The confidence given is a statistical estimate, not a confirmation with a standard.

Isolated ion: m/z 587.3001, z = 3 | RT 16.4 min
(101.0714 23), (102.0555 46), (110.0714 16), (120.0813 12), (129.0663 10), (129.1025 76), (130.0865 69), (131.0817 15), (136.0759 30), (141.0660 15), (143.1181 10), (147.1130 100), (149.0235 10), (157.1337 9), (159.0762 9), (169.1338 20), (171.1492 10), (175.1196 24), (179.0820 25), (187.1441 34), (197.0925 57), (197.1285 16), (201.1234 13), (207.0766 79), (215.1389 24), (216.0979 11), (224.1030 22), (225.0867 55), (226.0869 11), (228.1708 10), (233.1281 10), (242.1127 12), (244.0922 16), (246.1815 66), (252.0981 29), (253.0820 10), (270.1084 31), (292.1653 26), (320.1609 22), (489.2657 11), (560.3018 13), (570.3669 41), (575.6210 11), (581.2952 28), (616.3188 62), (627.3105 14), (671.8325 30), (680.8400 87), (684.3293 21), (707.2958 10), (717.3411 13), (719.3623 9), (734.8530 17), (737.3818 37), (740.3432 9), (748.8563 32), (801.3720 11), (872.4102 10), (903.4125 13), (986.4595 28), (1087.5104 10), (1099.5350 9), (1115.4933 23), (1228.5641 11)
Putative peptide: [Carbamidomethyl]-QTLESERGELANEVK
Est. probability: 60%
Runners-up: none found
Precursor neutral mass: 1758.878 Da
What each peak is:
(101.0714 23) (imm(Q)), (102.0555 46) (imm(E)), (110.0714 16) (?), (120.0813 12) (?), (129.0663 10) (?), (129.1025 76) (y1-H2O), (130.0865 69) (y1-NH3), (131.0817 15) (?), (136.0759 30) (?), (141.0660 15) (?), (143.1181 10) (?), (147.1130 100) (y1), (149.0235 10) (?), (157.1337 9) (?), (159.0762 9) (?), (169.1338 20) (?), (171.1492 10) (?), (175.1196 24) (?), (179.0820 25) (?), (187.1441 34) (?), (197.0925 57) (?), (197.1285 16) (?), (201.1234 13) (?), (207.0766 79) (?), (215.1389 24) (?), (216.0979 11) (?), (224.1030 22) (?), (225.0867 55) (?), (226.0869 11) (?), (228.1708 10) (y2-H2O), (233.1281 10) (?), (242.1127 12) (?), (244.0922 16) (?), (246.1815 66) (y2), (252.0981 29) (?), (253.0820 10) (?), (270.1084 31) (b2-NH3), (292.1653 26) (?), (320.1609 22) (?), (489.2657 11) (y4), (560.3018 13) (y5), (570.3669 41) (?), (575.6210 11) (?), (581.2952 28) (parent-H2O+++), (616.3188 62) (y11++), (627.3105 14) (b11-H2O++), (671.8325 30) (y12-H2O++), (680.8400 87) (y12++), (684.3293 21) (b12-H2O++), (707.2958 10) (?), (717.3411 13) (?), (719.3623 9) (?), (734.8530 17) (?), (737.3818 37) (y13++), (740.3432 9) (?), (748.8563 32) (b13-H2O++), (801.3720 11) (?), (872.4102 10) (?), (903.4125 13) (?), (986.4595 28) (?), (1087.5104 10) (b9), (1099.5350 9) (?), (1115.4933 23) (?), (1228.5641 11) (?)

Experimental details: Cleaved with trypsin. Recorded with HCD fragmentation (instrument: Q Exactive HF).